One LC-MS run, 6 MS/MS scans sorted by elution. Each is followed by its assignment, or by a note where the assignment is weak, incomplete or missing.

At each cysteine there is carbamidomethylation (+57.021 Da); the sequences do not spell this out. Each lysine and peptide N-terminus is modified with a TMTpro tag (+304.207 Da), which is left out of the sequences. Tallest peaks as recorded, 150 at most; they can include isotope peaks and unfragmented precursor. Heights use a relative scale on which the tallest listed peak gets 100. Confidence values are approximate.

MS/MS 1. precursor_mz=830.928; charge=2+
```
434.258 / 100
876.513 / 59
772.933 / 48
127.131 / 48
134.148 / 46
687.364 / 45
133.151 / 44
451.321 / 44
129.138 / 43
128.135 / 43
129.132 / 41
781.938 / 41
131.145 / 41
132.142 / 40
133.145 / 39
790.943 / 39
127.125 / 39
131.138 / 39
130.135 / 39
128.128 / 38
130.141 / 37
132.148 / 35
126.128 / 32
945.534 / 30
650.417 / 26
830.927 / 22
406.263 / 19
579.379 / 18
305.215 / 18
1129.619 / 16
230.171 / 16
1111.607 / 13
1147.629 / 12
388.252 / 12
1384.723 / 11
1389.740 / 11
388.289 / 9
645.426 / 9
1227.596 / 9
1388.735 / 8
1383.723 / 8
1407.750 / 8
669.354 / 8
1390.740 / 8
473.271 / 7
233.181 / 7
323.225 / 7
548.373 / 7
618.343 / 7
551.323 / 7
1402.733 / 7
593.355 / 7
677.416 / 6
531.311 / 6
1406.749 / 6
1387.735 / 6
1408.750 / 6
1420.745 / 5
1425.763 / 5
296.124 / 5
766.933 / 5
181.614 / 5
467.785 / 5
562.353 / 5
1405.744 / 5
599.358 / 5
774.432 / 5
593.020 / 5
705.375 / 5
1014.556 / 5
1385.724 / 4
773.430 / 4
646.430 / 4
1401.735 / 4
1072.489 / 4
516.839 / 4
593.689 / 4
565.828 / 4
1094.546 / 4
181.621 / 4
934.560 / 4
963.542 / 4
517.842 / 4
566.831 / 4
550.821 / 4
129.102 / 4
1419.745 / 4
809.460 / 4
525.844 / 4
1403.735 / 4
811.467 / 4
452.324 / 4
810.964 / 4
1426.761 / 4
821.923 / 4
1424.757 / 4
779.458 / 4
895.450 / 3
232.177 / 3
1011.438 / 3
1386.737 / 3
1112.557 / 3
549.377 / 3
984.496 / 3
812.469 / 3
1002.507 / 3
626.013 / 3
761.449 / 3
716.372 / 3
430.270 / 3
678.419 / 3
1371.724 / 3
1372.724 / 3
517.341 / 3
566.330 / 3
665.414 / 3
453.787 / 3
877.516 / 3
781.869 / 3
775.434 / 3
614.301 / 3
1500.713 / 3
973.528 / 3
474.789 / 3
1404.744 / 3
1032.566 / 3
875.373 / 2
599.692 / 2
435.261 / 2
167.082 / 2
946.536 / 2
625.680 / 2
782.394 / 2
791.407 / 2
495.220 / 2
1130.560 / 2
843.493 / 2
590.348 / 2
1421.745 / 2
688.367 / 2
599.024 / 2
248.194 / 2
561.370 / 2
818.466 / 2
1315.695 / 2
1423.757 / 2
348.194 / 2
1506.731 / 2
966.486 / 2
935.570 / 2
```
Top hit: EPSS(+79.97)PEAQK, 99%
Explained peaks:
  126.128 reporter
  127.125 reporter
  127.131 reporter
  128.128 reporter
  128.135 reporter
  129.132 reporter
  129.138 reporter
  130.135 reporter
  130.141 reporter
  131.138 reporter
  131.145 reporter
  132.142 reporter
  132.148 reporter
  133.145 reporter
  133.151 reporter
  134.148 reporter
  305.215 cleaved tag
  406.263 a1
  434.258 b1
  435.261 b1 isotope
  451.321 y1
  452.324 y1 isotope
  473.271 y6-H3PO4^2+
  531.311 b2
  561.370 y2-H2O
  562.353 y2-NH3
  579.379 y2
  590.348 a3
  614.301 y8^2+
  618.343 b3
  650.417 y3
  687.364 b4-H3PO4
  688.367 b4-H3PO4 isotope
  761.449 y4-H2O
  779.458 y4
  781.938 prec-H3PO4^2+
  821.923 prec-H2O^2+
  830.927 prec^2+
  876.513 y5
  877.516 y5 isotope
  945.534 y6-H3PO4
  946.536 y6-H3PO4 isotope
  984.496 b7-H3PO4
  1011.438 b6
  1032.566 y7-H3PO4
  1112.557 b8-H3PO4
  1129.619 y8-H3PO4
  1227.596 y8

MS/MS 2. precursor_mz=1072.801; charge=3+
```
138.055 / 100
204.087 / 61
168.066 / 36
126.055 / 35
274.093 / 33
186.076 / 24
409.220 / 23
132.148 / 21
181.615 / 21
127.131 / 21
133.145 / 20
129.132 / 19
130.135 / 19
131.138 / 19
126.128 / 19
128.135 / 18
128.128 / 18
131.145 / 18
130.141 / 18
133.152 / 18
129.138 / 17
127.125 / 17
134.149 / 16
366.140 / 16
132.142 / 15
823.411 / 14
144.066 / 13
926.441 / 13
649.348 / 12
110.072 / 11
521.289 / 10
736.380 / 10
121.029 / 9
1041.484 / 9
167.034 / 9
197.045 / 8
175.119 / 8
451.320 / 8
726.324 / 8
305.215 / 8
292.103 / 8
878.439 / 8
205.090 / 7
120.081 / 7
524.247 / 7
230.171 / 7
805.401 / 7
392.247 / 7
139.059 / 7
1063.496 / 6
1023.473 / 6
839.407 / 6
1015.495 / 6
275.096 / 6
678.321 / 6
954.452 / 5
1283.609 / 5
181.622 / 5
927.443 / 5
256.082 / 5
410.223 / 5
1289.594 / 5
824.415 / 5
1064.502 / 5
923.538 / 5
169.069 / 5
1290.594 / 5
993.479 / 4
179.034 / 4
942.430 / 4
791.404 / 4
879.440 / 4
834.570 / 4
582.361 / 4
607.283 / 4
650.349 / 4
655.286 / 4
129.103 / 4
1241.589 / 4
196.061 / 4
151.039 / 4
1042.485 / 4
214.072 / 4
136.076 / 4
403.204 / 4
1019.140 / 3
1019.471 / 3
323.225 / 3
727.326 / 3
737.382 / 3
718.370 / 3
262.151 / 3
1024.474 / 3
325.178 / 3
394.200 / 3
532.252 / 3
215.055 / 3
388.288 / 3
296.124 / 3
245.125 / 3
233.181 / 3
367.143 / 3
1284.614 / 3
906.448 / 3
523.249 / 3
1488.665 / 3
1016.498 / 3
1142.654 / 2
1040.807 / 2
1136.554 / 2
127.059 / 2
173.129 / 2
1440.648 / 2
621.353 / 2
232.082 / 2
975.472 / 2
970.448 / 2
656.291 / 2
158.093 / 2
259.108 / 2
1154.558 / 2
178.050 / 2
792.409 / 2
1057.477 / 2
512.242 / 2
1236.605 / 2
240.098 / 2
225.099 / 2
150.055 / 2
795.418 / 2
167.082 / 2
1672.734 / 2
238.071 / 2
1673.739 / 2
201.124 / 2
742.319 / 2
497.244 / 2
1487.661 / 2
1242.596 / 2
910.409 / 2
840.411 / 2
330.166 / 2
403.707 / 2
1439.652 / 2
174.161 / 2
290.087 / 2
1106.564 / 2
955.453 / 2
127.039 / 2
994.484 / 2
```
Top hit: SEQSSM(+15.99)SIEFGQES(+79.97)PEHSLAMDFSR, 99%
Explained peaks:
  110.072 Imm-H
  120.081 Imm-F
  126.128 reporter
  127.125 reporter
  127.131 reporter
  128.128 reporter
  128.135 reporter
  129.132 reporter
  129.138 reporter
  130.135 reporter
  130.141 reporter
  131.138 reporter
  131.145 reporter
  132.142 reporter
  132.148 reporter
  133.145 reporter
  133.152 reporter
  134.149 reporter
  158.093 y1-NH3
  175.119 y1
  245.125 y2-NH3
  262.151 y2
  305.215 cleaved tag
  330.166 int SIE
  392.247 b1
  403.204 int SLAM
  409.220 y3
  410.223 y3 isotope
  521.289 b2
  523.249 y9-H2O^2+
  524.247 y4
  532.252 y9^2+
  621.353 a3
  649.348 b3
  650.349 b3 isotope
  655.286 y5
  656.291 y5 isotope
  718.370 b4-H2O
  726.324 y6
  727.326 y6 isotope
  736.380 b4
  737.382 b4 isotope
  795.418 a5
  805.401 b5-H2O
  823.411 b5
  824.415 b5 isotope
  839.407 y7
  840.411 y7 isotope
  906.448 b6-CH4SO
  910.409 y16-H3PO4^2+
  926.441 y8
  927.443 y8 isotope
  970.448 b6
  993.479 b7-CH4SO
  994.484 b7-CH4SO isotope
  1057.477 b7
  1063.496 y9
  1064.502 y9 isotope
  1106.564 b8-CH4SO
  1289.594 y11
  1290.594 y11 isotope
  1487.661 y13-H3PO4
  1488.665 y13-H3PO4 isotope
  1672.734 y15-H3PO4
  1673.739 y15-H3PO4 isotope

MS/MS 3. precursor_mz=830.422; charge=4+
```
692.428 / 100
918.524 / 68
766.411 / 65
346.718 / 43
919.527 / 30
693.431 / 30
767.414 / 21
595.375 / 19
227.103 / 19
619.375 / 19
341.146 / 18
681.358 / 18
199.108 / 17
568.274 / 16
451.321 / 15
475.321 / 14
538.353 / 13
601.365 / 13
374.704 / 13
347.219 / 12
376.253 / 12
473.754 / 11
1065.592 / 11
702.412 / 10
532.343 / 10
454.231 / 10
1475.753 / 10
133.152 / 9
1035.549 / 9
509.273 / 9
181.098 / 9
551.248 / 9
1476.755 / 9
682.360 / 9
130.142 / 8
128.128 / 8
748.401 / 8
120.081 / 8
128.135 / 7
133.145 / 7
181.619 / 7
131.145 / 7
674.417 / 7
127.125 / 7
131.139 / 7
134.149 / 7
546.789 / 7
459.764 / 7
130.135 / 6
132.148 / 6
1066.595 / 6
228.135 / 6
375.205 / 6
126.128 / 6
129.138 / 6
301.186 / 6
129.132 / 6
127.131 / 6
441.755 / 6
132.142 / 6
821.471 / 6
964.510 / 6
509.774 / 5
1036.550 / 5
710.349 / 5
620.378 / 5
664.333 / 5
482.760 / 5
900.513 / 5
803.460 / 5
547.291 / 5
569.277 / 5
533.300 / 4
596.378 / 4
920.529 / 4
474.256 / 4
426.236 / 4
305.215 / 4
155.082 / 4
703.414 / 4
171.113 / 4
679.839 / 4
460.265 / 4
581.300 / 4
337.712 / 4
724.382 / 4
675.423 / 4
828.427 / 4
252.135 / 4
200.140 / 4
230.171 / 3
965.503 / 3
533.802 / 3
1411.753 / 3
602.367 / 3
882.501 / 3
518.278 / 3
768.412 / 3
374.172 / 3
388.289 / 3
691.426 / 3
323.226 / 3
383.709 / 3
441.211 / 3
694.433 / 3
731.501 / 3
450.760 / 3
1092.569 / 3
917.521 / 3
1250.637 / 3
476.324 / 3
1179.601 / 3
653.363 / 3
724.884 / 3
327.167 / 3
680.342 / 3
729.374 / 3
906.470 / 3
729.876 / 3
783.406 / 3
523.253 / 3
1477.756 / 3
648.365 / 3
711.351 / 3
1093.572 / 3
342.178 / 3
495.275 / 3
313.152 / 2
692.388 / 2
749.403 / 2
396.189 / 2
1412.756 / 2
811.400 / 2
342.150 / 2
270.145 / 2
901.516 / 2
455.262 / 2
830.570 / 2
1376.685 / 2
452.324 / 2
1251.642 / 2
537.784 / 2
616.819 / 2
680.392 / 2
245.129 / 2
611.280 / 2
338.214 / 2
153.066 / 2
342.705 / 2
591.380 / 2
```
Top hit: AVGSM(+15.99)PTAGSAGS(+79.97)VPENLNLFPEPGSK, 75%; or AVGSM(+15.99)PTAGS(+79.97)AGSVPENLNLFPEPGSK, 20%
Too few site-determining ions to place the modification firmly.
Explained peaks, taking the likeliest candidate:
  120.081 Imm-F
  126.128 reporter
  127.125 reporter
  127.131 reporter
  128.128 reporter
  128.135 reporter
  129.132 reporter
  129.138 reporter
  130.135 reporter
  130.142 reporter
  131.139 reporter
  131.145 reporter
  132.142 reporter
  132.148 reporter
  133.145 reporter
  133.152 reporter
  134.149 reporter
  155.082 int PG
  171.113 int PT-CO
  181.098 int PT-H2O
  199.108 int PT
  200.140 int NL-CO
  227.103 int PE
  228.135 int NL
  245.129 int FP
  252.135 int PTA-H2O
  270.145 int PTA
  305.215 cleaved tag
  327.167 int PTAG
  337.712 y4-H2O^2+
  338.214 y4-H2O^2+ isotope
  341.146 int PEN
  342.150 int PEN isotope
  342.178 int NLN
  346.718 y4^2+
  347.219 y4^2+ isotope
  374.172 int FPE
  375.205 int NLF
  376.253 b1
  450.760 y6-H2O^2+
  451.321 y1
  452.324 y1 isotope
  454.231 int PENL
  455.262 int NLNL
  459.764 y6^2+
  460.265 y6^2+ isotope
  475.321 b2
  476.324 b2 isotope
  532.343 b3
  533.300 y7^2+
  533.802 y7^2+ isotope
  538.353 y2
  568.274 int PENLN
  569.277 int PENLN isotope
  591.380 a4
  595.375 y3
  596.378 y3 isotope
  601.365 b4-H2O
  602.367 b4-H2O isotope
  619.375 b4
  620.378 b4 isotope
  674.417 y4-H2O
  675.423 y4-H2O isotope
  681.358 int PENLNL
  682.360 int PENLNL isotope
  692.428 y4
  693.431 y4 isotope
  694.433 y4 2nd isotope
  702.412 b5-CH4SO
  703.414 b5-CH4SO isotope
  748.401 b5-H2O
  749.403 b5-H2O isotope
  766.411 b5
  767.414 b5 isotope
  768.412 b5 2nd isotope
  803.460 y5-H2O
  821.471 y5
  900.513 y6-H2O
  901.516 y6-H2O isotope
  918.524 y6
  919.527 y6 isotope
  920.529 y6 2nd isotope
  964.510 b7
  1035.549 b8
  1036.550 b8 isotope
  1065.592 y7
  1066.595 y7 isotope
  1092.569 b9
  1093.572 b9 isotope
  1179.601 b10
  1250.637 b11
  1251.642 b11 isotope
  1376.685 b13-H3PO4
  1475.753 b14-H3PO4
  1476.755 b14-H3PO4 isotope
  1477.756 b14-H3PO4 2nd isotope

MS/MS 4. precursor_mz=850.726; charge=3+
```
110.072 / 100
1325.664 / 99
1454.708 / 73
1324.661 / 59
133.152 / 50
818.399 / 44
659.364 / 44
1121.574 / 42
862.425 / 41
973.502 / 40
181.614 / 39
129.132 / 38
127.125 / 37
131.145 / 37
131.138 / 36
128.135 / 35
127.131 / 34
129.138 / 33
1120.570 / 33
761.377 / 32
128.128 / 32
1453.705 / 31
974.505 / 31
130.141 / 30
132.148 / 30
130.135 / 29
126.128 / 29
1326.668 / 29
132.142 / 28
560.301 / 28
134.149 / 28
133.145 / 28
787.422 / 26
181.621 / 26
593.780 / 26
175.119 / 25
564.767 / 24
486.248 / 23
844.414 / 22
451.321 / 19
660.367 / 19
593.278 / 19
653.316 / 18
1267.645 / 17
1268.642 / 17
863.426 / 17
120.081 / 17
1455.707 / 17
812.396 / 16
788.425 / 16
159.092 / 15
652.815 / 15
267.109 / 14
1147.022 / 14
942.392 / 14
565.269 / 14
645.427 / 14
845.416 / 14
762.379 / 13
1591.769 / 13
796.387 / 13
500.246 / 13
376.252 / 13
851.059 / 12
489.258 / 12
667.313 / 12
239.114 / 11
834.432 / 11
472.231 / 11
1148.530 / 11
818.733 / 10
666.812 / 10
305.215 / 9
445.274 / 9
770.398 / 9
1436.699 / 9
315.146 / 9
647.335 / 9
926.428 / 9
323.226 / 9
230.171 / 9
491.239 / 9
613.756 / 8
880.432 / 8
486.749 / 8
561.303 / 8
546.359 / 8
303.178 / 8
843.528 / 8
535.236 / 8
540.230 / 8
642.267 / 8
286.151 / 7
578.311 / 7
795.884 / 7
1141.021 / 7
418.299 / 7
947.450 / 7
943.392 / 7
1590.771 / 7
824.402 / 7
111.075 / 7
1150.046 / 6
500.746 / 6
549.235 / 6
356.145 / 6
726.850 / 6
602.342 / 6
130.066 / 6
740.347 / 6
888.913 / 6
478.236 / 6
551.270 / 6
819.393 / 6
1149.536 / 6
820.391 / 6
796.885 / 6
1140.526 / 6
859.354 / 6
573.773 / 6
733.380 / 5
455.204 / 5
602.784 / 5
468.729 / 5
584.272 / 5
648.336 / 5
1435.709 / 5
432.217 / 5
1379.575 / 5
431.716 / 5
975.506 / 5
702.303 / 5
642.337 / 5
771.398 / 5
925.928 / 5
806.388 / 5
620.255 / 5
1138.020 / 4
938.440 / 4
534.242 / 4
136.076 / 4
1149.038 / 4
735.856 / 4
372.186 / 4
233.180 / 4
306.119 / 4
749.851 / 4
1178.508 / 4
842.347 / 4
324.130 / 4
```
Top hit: ASDS(+79.97)NTHEGFFWQGLWQR, 80%; or AS(+79.97)DSNTHEGFFWQGLWQR, 20%
Too few site-determining ions to place the modification firmly.
Explained peaks, taking the likeliest candidate:
  110.072 Imm-H
  111.075 Imm-H isotope
  120.081 Imm-F
  126.128 reporter
  127.125 reporter
  127.131 reporter
  128.128 reporter
  128.135 reporter
  129.132 reporter
  129.138 reporter
  130.135 reporter
  130.141 reporter
  131.138 reporter
  131.145 reporter
  132.142 reporter
  132.148 reporter
  133.145 reporter
  133.152 reporter
  134.149 reporter
  159.092 Imm-W
  175.119 y1
  239.114 int TH
  267.109 int HE
  286.151 y2-NH3
  303.178 y2
  305.215 cleaved tag
  306.119 int HEG-H2O
  315.146 int WQ
  324.130 int HEG
  376.252 b1
  445.274 b2-H2O
  472.231 y3-NH3
  489.258 y3
  500.246 b7-H3PO4^2+
  500.746 b7-H3PO4^2+ isotope
  540.230 b7-H2O^2+
  549.235 b7^2+
  560.301 b3-H2O
  561.303 b3-H2O isotope
  564.767 b8-H3PO4^2+
  565.269 b8-H3PO4^2+ isotope
  578.311 b3
  593.278 b9-H3PO4^2+
  593.780 b9-H3PO4^2+ isotope
  602.342 y4
  613.756 b8^2+
  642.267 b9^2+
  642.337 y5-NH3
  647.335 b4-H3PO4
  648.336 b4-H3PO4 isotope
  659.364 y5
  660.367 y5 isotope
  666.812 b10-H3PO4^2+
  667.313 b10-H3PO4^2+ isotope
  740.347 b11-H3PO4^2+
  761.377 b5-H3PO4
  762.379 b5-H3PO4 isotope
  770.398 y6-NH3
  771.398 y6-NH3 isotope
  787.422 y6
  788.425 y6 isotope
  795.884 y12^2+
  796.387 y12^2+ isotope
  796.885 y12^2+ 2nd isotope
  859.354 b5
  862.425 b6-H3PO4
  863.426 b6-H3PO4 isotope
  925.928 b14-H3PO4^2+
  926.428 b14-H3PO4^2+ isotope
  942.392 b6-H2O
  943.392 b6-H2O isotope
  973.502 y7
  974.505 y7 isotope
  975.506 y7 2nd isotope
  1120.570 y8
  1121.574 y8 isotope
  1267.645 y9
  1268.642 y9 isotope
  1324.661 y10
  1453.705 y11
  1590.771 y12

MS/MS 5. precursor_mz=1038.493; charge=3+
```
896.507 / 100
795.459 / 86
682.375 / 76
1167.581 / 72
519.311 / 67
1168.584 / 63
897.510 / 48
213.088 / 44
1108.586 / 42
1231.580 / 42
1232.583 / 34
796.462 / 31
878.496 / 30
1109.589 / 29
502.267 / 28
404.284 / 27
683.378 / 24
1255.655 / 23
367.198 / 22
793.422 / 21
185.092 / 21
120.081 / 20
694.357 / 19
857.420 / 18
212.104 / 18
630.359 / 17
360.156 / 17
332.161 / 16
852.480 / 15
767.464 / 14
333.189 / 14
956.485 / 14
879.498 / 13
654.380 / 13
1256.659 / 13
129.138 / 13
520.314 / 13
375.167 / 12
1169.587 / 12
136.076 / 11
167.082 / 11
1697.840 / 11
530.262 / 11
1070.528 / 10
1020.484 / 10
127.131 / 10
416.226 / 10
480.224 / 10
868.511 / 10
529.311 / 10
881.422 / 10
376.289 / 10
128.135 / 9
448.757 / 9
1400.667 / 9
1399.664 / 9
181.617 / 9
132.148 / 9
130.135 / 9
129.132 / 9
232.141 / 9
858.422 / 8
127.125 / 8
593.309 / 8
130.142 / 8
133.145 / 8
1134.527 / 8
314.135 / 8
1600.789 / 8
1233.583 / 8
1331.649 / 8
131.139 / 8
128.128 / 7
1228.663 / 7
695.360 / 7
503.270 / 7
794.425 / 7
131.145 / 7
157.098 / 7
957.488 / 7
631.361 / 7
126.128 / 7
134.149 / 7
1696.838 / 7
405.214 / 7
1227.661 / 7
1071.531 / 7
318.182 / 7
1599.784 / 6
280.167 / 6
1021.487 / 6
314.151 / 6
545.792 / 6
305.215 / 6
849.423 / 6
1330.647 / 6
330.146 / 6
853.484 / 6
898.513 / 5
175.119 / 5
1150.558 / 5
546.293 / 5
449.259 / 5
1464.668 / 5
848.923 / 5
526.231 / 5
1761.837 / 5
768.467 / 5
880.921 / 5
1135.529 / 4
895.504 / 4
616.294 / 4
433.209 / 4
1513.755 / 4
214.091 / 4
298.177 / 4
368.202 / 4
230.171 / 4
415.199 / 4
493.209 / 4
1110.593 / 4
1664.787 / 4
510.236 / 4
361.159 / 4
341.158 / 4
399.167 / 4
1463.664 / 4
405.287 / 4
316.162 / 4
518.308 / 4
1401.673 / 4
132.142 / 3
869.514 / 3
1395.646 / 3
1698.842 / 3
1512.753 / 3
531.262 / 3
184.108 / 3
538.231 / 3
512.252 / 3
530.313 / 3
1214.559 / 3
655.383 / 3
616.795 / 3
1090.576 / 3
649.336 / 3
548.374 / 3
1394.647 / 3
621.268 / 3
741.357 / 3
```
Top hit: VDYLTPDFPSLS(+79.97)YPNYYTLM(+15.99)TGR, 50%; or VDYLTPDFPS(+79.97)LSYPNYYTLM(+15.99)TGR, 45%
Too few site-determining ions to place the modification firmly.
Explained peaks, taking the likeliest candidate:
  120.081 Imm-F
  126.128 reporter
  127.125 reporter
  127.131 reporter
  128.128 reporter
  128.135 reporter
  129.132 reporter
  129.138 reporter
  130.135 reporter
  130.142 reporter
  131.139 reporter
  131.145 reporter
  132.142 reporter
  132.148 reporter
  133.145 reporter
  134.149 reporter
  136.076 Imm-Y
  157.098 int PS-CO
  167.082 int PS-H2O
  175.119 y1
  184.108 int PN-CO
  185.092 int PS
  212.104 int PN
  213.088 int PD
  214.091 int PD isotope
  232.141 y2
  280.167 int PSL-H2O
  298.177 int PSL
  305.215 cleaved tag
  314.135 int TPD
  314.151 int FPS-H2O
  316.162 y3-NH3
  332.161 int FPS
  333.189 y3
  360.156 int PDF
  361.159 int PDF isotope
  375.167 int YPN
  376.289 a1
  404.284 b1
  405.287 b1 isotope
  416.226 y4-CH4SO
  480.224 y4
  519.311 b2
  520.314 b2 isotope
  529.311 y5-CH4SO
  530.313 y5-CH4SO isotope
  538.231 int YPNY
  593.309 y5
  616.294 y10^2+
  616.795 y10^2+ isotope
  630.359 y6-CH4SO
  631.361 y6-CH4SO isotope
  654.380 a3
  655.383 a3 isotope
  682.375 b3
  683.378 b3 isotope
  694.357 y6
  695.360 y6 isotope
  767.464 a4
  768.467 a4 isotope
  793.422 y7-CH4SO
  794.425 y7-CH4SO isotope
  795.459 b4
  796.462 b4 isotope
  857.420 y7
  858.422 y7 isotope
  868.511 a5
  869.514 a5 isotope
  878.496 b5-H2O
  879.498 b5-H2O isotope
  880.921 y15-H3PO4^2+
  896.507 b5
  897.510 b5 isotope
  898.513 b5 2nd isotope
  956.485 y8-CH4SO
  957.488 y8-CH4SO isotope
  1020.484 y8
  1021.487 y8 isotope
  1070.528 y9-CH4SO
  1071.531 y9-CH4SO isotope
  1090.576 b7-H2O
  1108.586 b7
  1109.589 b7 isotope
  1110.593 b7 2nd isotope
  1134.527 y9
  1135.529 y9 isotope
  1167.581 y10-CH4SO
  1168.584 y10-CH4SO isotope
  1169.587 y10-CH4SO 2nd isotope
  1214.559 y10-NH3
  1227.661 a8
  1228.663 a8 isotope
  1231.580 y10
  1232.583 y10 isotope
  1233.583 y10 2nd isotope
  1255.655 b8
  1256.659 b8 isotope
  1330.647 y11-CH4SO
  1331.649 y11-CH4SO isotope
  1394.647 y11
  1395.646 y11 isotope
  1463.664 y12-H3PO4
  1464.668 y12-H3PO4 isotope

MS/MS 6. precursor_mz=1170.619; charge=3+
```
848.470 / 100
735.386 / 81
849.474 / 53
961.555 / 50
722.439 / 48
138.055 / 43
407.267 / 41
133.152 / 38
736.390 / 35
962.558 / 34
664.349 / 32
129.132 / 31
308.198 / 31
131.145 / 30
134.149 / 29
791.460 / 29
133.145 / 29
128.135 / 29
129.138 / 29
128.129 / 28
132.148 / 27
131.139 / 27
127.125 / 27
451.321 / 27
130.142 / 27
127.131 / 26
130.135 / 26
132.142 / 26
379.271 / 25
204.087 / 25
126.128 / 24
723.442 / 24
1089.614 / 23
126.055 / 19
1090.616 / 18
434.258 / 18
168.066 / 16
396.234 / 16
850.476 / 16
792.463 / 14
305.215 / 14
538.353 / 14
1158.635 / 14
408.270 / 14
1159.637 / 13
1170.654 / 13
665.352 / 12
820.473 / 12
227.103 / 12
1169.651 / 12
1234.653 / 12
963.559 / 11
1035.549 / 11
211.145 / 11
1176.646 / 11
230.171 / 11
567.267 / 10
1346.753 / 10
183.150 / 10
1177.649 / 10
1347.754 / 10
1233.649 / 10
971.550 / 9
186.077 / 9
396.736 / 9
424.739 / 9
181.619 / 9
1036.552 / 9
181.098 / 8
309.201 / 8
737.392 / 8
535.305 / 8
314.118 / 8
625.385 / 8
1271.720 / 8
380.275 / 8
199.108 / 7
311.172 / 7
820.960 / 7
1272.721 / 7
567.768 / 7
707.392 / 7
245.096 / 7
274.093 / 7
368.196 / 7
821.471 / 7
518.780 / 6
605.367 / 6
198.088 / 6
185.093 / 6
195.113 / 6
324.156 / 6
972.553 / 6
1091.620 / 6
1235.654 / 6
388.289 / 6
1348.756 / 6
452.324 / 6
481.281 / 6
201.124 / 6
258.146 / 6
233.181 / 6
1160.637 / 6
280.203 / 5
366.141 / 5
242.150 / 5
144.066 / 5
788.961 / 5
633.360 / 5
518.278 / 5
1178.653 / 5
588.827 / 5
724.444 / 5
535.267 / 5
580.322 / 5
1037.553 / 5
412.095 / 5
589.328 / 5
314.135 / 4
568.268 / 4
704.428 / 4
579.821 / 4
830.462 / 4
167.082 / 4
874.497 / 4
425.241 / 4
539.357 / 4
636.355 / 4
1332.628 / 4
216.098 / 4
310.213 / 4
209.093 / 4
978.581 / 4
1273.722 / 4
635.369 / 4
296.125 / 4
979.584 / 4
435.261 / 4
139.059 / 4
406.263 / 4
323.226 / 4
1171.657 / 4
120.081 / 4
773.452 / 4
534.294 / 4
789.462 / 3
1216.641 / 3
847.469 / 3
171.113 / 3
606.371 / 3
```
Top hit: ETEALLQSIGISPEPPLVPTPM(+15.99)S(+79.97)PSSK, 99%
Explained peaks:
  126.128 reporter
  127.125 reporter
  127.131 reporter
  128.129 reporter
  128.135 reporter
  129.132 reporter
  129.138 reporter
  130.135 reporter
  130.142 reporter
  131.139 reporter
  131.145 reporter
  132.142 reporter
  132.148 reporter
  133.145 reporter
  133.152 reporter
  134.149 reporter
  167.082 int SP-H2O
  171.113 int IG
  181.098 int PT-H2O
  183.150 int PL-CO
  185.093 int SP
  195.113 int PP
  198.088 int QS-H2O
  199.108 int PT
  201.124 int SI
  209.093 int PE-H2O
  211.145 int PL
  216.098 int QS
  227.103 int PE
  242.150 int LQ
  245.096 int PM(+15.99)
  258.146 int SIG
  296.125 int SPE-H2O
  305.215 cleaved tag
  308.198 int PPL
  309.201 int PPL isotope
  310.213 int PLV
  314.135 int SPE
  324.156 int PEP
  396.234 y5-H3PO4^2+
  396.736 y5-H3PO4^2+ isotope
  406.263 a1
  407.267 int PPLV
  408.270 int PPLV isotope
  412.095 int PM(+15.99)S(+79.97)
  434.258 b1
  435.261 b1 isotope
  451.321 y1
  452.324 y1 isotope
  518.278 y7-H3PO4^2+
  518.780 y7-H3PO4^2+ isotope
  534.294 int PEPPL
  535.267 y7-CH4SO^2+
  535.305 b2
  538.353 y2
  539.357 y2 isotope
  567.267 y7^2+
  567.768 y7^2+ isotope
  568.268 y7^2+ 2nd isotope
  605.367 int PPLVPT
  606.371 int PPLVPT isotope
  625.385 y3
  633.360 int PEPPLV
  636.355 a3
  664.349 b3
  665.352 b3 isotope
  704.428 y4-H2O
  707.392 a4
  722.439 y4
  723.442 y4 isotope
  724.444 y4 2nd isotope
  735.386 b4
  736.390 b4 isotope
  737.392 b4 2nd isotope
  791.460 y5-H3PO4
  792.463 y5-H3PO4 isotope
  820.473 a5
  821.471 a5 isotope
  830.462 b5-H2O
  848.470 b5
  849.474 b5 isotope
  850.476 b5 2nd isotope
  961.555 b6
  962.558 b6 isotope
  963.559 b6 2nd isotope
  1035.549 y7-H3PO4
  1036.552 y7-H3PO4 isotope
  1037.553 y7-H3PO4 2nd isotope
  1089.614 b7
  1090.616 b7 isotope
  1091.620 b7 2nd isotope
  1158.635 b8-H2O
  1159.637 b8-H2O isotope
  1160.637 b8-H2O 2nd isotope
  1176.646 b8
  1177.649 b8 isotope
  1178.653 b8 2nd isotope
  1233.649 y9-H3PO4
  1234.653 y9-H3PO4 isotope
  1235.654 y9-H3PO4 2nd isotope
  1271.720 b9-H2O
  1272.721 b9-H2O isotope
  1273.722 b9-H2O 2nd isotope
  1346.753 b10
  1347.754 b10 isotope
  1348.756 b10 2nd isotope

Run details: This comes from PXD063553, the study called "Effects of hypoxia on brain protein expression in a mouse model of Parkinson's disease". The specimen is from Mus musculus. The sample was digested using trypsin. The method of fragmentation was HCD.